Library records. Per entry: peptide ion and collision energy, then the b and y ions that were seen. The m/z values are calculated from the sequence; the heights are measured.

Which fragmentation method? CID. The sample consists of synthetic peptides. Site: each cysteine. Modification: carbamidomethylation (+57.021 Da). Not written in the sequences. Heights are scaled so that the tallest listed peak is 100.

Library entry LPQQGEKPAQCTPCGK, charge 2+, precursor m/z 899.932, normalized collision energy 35
[339.20, 1.0] = b3+
[364.16, 3.1] = y3+
[461.20, 33.3] = y8++
[461.22, 33.3] = y4+
[467.26, 6.5] = b4+
[475.26, 0.7] = b9++
[509.73, 0.4] = y9++
[524.28, 2.0] = b5+
[539.29, 0.4] = b10++
[562.27, 6.9] = y5+
[573.77, 1.4] = y10++
[619.30, 0.5] = b11++
[638.29, 0.7] = y11++
[653.33, 18.8] = b6+
[666.81, 1.9] = y12++
[669.83, 1.7] = b12++
[718.35, 0.8] = b13++
[722.30, 25.8] = y6+
[730.83, 9.3] = y13++
[781.42, 36.4] = b7+
[794.86, 14.5] = y14++
[798.37, 1.4] = b14++
[826.88, 4.0] = b15++
[843.39, 48.5] = y15++
[850.35, 7.2] = y7+
[878.47, 3.3] = b8+
[921.39, 3.6] = y8+
[949.51, 9.0] = b9+
[1018.44, 100.0] = y9+
[1077.57, 10.6] = b10+
[1146.54, 31.2] = y10+
[1237.60, 9.9] = b11+
[1275.58, 7.4] = y11+
[1332.60, 20.6] = y12+
[1338.65, 40.6] = b12+
[1435.70, 1.0] = b13+
[1460.66, 6.5] = y13+
[1588.72, 3.1] = y14+
[1595.73, 1.7] = b14+
[1652.75, 0.6] = b15+

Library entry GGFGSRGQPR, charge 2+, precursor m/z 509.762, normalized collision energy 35
[175.12, 13.5] = y1+
[262.12, 4.7] = b3+
[272.17, 24.6] = y2+
[307.18, 2.7] = y5++
[310.15, 1.7] = b7++
[319.14, 1.5] = b4+
[350.70, 2.3] = y6++
[374.18, 4.5] = b8++
[379.21, 9.4] = y7++
[400.23, 11.6] = y3+
[406.17, 3.7] = b5+
[422.71, 4.5] = b9++
[452.74, 100.0] = y8++
[457.25, 34.4] = y4+
[481.25, 12.2] = y9++
[562.27, 12.9] = b6+
[613.35, 3.9] = y5+
[619.29, 9.4] = b7+
[700.38, 5.7] = y6+
[747.35, 57.2] = b8+
[757.41, 1.8] = y7+
[844.41, 18.0] = b9+
[904.47, 0.4] = y8+

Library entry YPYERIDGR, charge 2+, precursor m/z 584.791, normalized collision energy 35
[175.12, 2.3] = y1+
[232.14, 57.5] = y2+
[261.12, 2.5] = b2+
[308.68, 2.6] = y5++
[347.17, 2.7] = y3+
[355.17, 2.2] = b5++
[373.20, 2.3] = y6++
[424.19, 1.7] = b3+
[454.73, 4.3] = y7++
[460.25, 3.2] = y4+
[469.22, 1.0] = b7++
[503.26, 6.8] = y8++
[553.23, 11.4] = b4+
[616.35, 2.6] = y5+
[709.33, 3.2] = b5+
[745.40, 2.4] = y6+
[822.41, 1.1] = b6+
[908.46, 4.1] = y7+
[937.44, 100.0] = b7+
[994.46, 2.6] = b8+
[1005.51, 0.4] = y8+

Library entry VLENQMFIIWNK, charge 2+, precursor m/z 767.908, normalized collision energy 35
[261.16, 13.0] = y2+
[342.20, 3.2] = b3+
[447.24, 90.2] = y3+
[456.25, 4.0] = b4+
[476.26, 0.1] = y7++
[540.29, 0.9] = y8++
[560.32, 100.0] = y4+
[584.30, 12.2] = b5+
[597.31, 1.7] = y9++
[661.83, 22.0] = y10++
[673.40, 33.3] = y5+
[715.34, 14.4] = b6+
[718.37, 12.7] = y11++
[820.47, 44.7] = y6+
[862.41, 12.2] = b7+
[951.51, 38.1] = y7+
[975.50, 41.5] = b8+
[1079.57, 14.2] = y8+
[1088.58, 60.6] = b9+
[1193.61, 30.9] = y9+
[1274.66, 34.2] = b10+
[1322.66, 31.6] = y10+
[1388.70, 7.5] = b11+
[1435.74, 0.9] = y11+

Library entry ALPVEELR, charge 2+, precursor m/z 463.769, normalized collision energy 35
[175.12, 0.2] = y1+
[185.13, 3.2] = b2+
[282.18, 0.2] = b3+
[288.20, 0.4] = y2+
[371.71, 100.0] = y6++
[381.25, 0.4] = b4+
[417.25, 0.4] = y3+
[428.25, 0.1] = y7++
[510.29, 0.3] = b5+
[546.29, 1.0] = y4+
[639.33, 0.3] = b6+
[645.36, 0.5] = y5+
[742.41, 14.3] = y6+
[752.42, 0.3] = b7+

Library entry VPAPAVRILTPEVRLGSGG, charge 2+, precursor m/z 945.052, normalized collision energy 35
[268.17, 0.4] = b3+
[365.22, 0.5] = b4+
[390.20, 1.3] = y5+
[436.24, 2.4] = y9++
[436.26, 2.4] = b5+
[535.32, 2.0] = b6+
[543.30, 0.7] = y11++
[546.30, 2.6] = y6+
[558.35, 0.3] = b11++
[599.84, 0.5] = y12++
[622.87, 1.2] = b12++
[645.37, 100.0] = y7+
[677.89, 0.9] = y13++
[691.42, 6.5] = b7+
[727.43, 3.4] = y14++
[750.46, 17.7] = b14++
[762.95, 1.2] = y15++
[774.41, 1.8] = y8+
[804.51, 3.7] = b8+
[807.00, 2.9] = b15++
[811.47, 19.3] = y16++
[835.51, 3.7] = b16++
[846.99, 10.6] = y17++
[871.46, 24.2] = y9+
[879.03, 3.0] = b17++
[895.52, 7.3] = y18++
[907.54, 4.1] = b18++
[917.59, 13.3] = b9+
[972.51, 12.4] = y10+
[1018.64, 11.3] = b10+
[1085.59, 13.3] = y11+
[1115.69, 1.5] = b11+
[1198.68, 15.9] = y12+
[1244.74, 79.3] = b12+
[1343.80, 3.6] = b13+
[1354.78, 0.4] = y13+
[1453.85, 0.2] = y14+
[1499.91, 0.2] = b14+
[1524.89, 0.2] = y15+
[1621.94, 0.5] = y16+
[1692.98, 0.2] = y17+

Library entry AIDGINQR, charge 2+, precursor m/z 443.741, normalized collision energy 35
[175.12, 2.6] = y1+
[185.13, 20.9] = b2+
[265.66, 0.2] = y4++
[294.17, 0.1] = y5++
[300.16, 12.2] = b3+
[303.18, 3.1] = y2+
[351.68, 14.9] = y6++
[357.18, 7.3] = b4+
[408.22, 4.6] = y7++
[417.22, 28.6] = y3+
[470.26, 11.4] = b5+
[530.30, 4.4] = y4+
[584.30, 2.3] = b6+
[587.33, 20.6] = y5+
[702.35, 100.0] = y6+
[712.36, 2.7] = b7+
[815.44, 0.2] = y7+

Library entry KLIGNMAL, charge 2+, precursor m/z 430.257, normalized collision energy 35
[132.10, 23.3] = y1+
[203.14, 11.1] = y2+
[242.19, 11.0] = b2+
[329.19, 9.9] = b6++
[334.18, 15.7] = y3+
[355.27, 44.4] = b3+
[364.71, 80.8] = b7++
[412.29, 26.3] = b4+
[448.22, 2.3] = y4+
[505.24, 25.3] = y5+
[526.33, 13.8] = b5+
[618.33, 17.8] = y6+
[657.38, 27.4] = b6+
[728.41, 100.0] = b7+
[731.41, 0.5] = y7+

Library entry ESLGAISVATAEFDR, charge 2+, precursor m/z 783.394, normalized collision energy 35
[290.15, 2.1] = y2+
[330.17, 0.8] = b3+
[387.19, 1.1] = b4+
[405.19, 0.8] = y7++
[437.21, 10.2] = y3+
[458.22, 6.3] = b5+
[498.24, 1.2] = y9++
[566.26, 24.7] = y4+
[571.31, 11.2] = b6+
[590.30, 0.5] = y11++
[618.81, 1.4] = y12++
[637.29, 24.6] = y5+
[658.34, 5.1] = b7+
[675.36, 7.2] = y13++
[718.87, 2.0] = y14++
[738.34, 40.2] = y6+
[757.41, 9.9] = b8+
[809.38, 77.6] = y7+
[828.45, 6.1] = b9+
[908.45, 27.3] = y8+
[929.49, 4.5] = b10+
[995.48, 100.0] = y9+
[1000.53, 3.8] = b11+
[1108.56, 38.9] = y10+
[1129.57, 3.4] = b12+
[1179.60, 5.7] = y11+
[1236.62, 10.2] = y12+
[1276.64, 1.3] = b13+
[1349.71, 0.7] = y13+
[1391.67, 2.5] = b14+

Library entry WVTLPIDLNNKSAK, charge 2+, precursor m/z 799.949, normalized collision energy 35
[286.15, 4.9] = b2+
[305.18, 1.2] = y3+
[387.20, 9.6] = b3+
[433.28, 0.7] = y4+
[445.24, 0.5] = y8++
[500.29, 2.9] = b4+
[547.32, 0.9] = y5+
[550.31, 22.7] = y10++
[597.34, 1.0] = b5+
[606.85, 5.5] = y11++
[657.37, 26.3] = y12++
[661.36, 2.9] = y6+
[691.38, 0.4] = b12++
[706.91, 3.3] = y13++
[710.42, 1.1] = b6+
[726.90, 1.5] = b13++
[774.45, 10.1] = y7+
[825.45, 2.5] = b7+
[889.47, 6.8] = y8+
[938.53, 0.5] = b8+
[1002.56, 4.0] = y9+
[1052.58, 0.4] = b9+
[1099.61, 100.0] = y10+
[1166.62, 0.3] = b10+
[1212.69, 6.3] = y11+
[1294.72, 1.1] = b11+
[1313.74, 13.5] = y12+
[1381.75, 0.5] = b12+
[1412.81, 0.3] = y13+
[1452.78, 2.5] = b13+

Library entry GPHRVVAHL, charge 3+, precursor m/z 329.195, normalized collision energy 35
[132.10, 10.9] = y1+
[155.08, 4.0] = b2+
[170.60, 1.1] = y3++
[220.14, 0.2] = y4++
[224.62, 7.9] = b4++
[269.16, 2.4] = y2+
[274.16, 8.4] = b5++
[292.14, 21.3] = b3+
[323.69, 16.1] = b6++
[340.20, 2.6] = y3+
[347.72, 12.1] = y6++
[359.21, 3.3] = b7++
[416.25, 46.4] = y7++
[427.74, 100.0] = b8++
[439.27, 5.5] = y4+
[448.24, 1.0] = b4+
[464.78, 1.1] = y8++
[538.33, 3.0] = y5+
[547.31, 0.3] = b5+
[646.38, 1.3] = b6+
[717.42, 0.7] = b7+

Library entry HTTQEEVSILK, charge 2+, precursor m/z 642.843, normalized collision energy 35
[239.11, 32.1] = b2+
[260.20, 15.7] = y2+
[299.14, 0.8] = b5++
[340.16, 3.4] = b3+
[344.72, 0.4] = y6++
[363.66, 1.2] = b6++
[373.28, 3.5] = y3+
[413.19, 4.6] = b7++
[456.71, 4.0] = b8++
[460.31, 16.0] = y4+
[468.22, 2.0] = b4+
[473.27, 1.6] = y8++
[513.25, 2.6] = b9++
[523.79, 2.4] = y9++
[559.38, 61.6] = y5+
[574.31, 2.9] = y10++
[597.26, 7.1] = b5+
[688.42, 24.5] = y6+
[726.31, 26.2] = b6+
[817.47, 16.4] = y7+
[825.37, 9.2] = b7+
[912.41, 10.4] = b8+
[945.53, 14.8] = y8+
[1025.49, 20.0] = b9+
[1046.57, 100.0] = y9+
[1138.57, 25.0] = b10+
[1147.62, 37.0] = y10+

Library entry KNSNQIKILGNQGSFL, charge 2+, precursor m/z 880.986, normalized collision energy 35
[279.17, 1.7] = y2+
[330.18, 1.2] = b3+
[366.20, 1.3] = y3+
[423.22, 1.7] = y4+
[444.22, 5.3] = b4+
[520.32, 2.3] = b9++
[551.28, 5.1] = y5+
[572.28, 7.0] = b5+
[595.35, 2.7] = y11++
[605.85, 4.6] = b11++
[659.38, 9.4] = y12++
[665.33, 7.7] = y6+
[685.36, 24.5] = b6+
[698.39, 5.5] = b13++
[716.40, 4.4] = y13++
[722.35, 17.8] = y7+
[741.90, 16.6] = b14++
[813.46, 26.1] = b7+
[815.44, 100.0] = b15++
[816.94, 17.9] = y15++
[835.43, 31.3] = y8+
[926.54, 27.2] = b8+
[948.51, 16.1] = y9+
[1039.63, 47.6] = b9+
[1076.61, 27.9] = y10+
[1096.65, 8.6] = b10+
[1189.69, 8.9] = y11+
[1210.69, 8.8] = b11+
[1317.75, 4.3] = y12+
[1338.75, 2.0] = b12+
[1395.77, 1.3] = b13+
[1431.80, 2.0] = y13+
[1482.80, 1.1] = b14+
[1518.83, 4.4] = y14+
[1629.87, 0.5] = b15+
[1632.87, 3.0] = y15+

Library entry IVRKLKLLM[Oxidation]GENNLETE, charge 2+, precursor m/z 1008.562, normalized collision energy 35
[369.26, 6.7] = b3+
[378.15, 0.9] = y3+
[491.23, 1.4] = y4+
[497.36, 9.8] = b4+
[556.37, 0.4] = b9++
[605.28, 3.6] = y5+
[610.44, 18.4] = b5+
[649.40, 3.6] = b11++
[706.43, 6.1] = b12++
[719.32, 5.9] = y6+
[738.53, 55.3] = b6+
[760.39, 4.3] = y13++
[763.45, 25.7] = b13++
[819.99, 35.6] = b14++
[848.36, 11.5] = y7+
[851.62, 35.0] = b7+
[884.51, 99.4] = b15++
[905.38, 14.6] = y8+
[935.03, 100.0] = b16++
[952.02, 9.2] = y16++
[964.70, 63.4] = b8+
[1052.42, 9.1] = y9+
[1111.74, 25.3] = b9+
[1165.50, 12.4] = y10+
[1168.76, 5.6] = b10+
[1278.59, 9.6] = y11+
[1297.80, 21.4] = b11+
[1406.68, 14.7] = y12+
[1411.85, 7.8] = b12+
[1519.77, 5.4] = y13+
[1525.89, 2.0] = b13+
[1638.97, 1.8] = b14+
[1647.86, 3.6] = y14+
[1768.01, 0.4] = b15+
[1803.96, 0.2] = y15+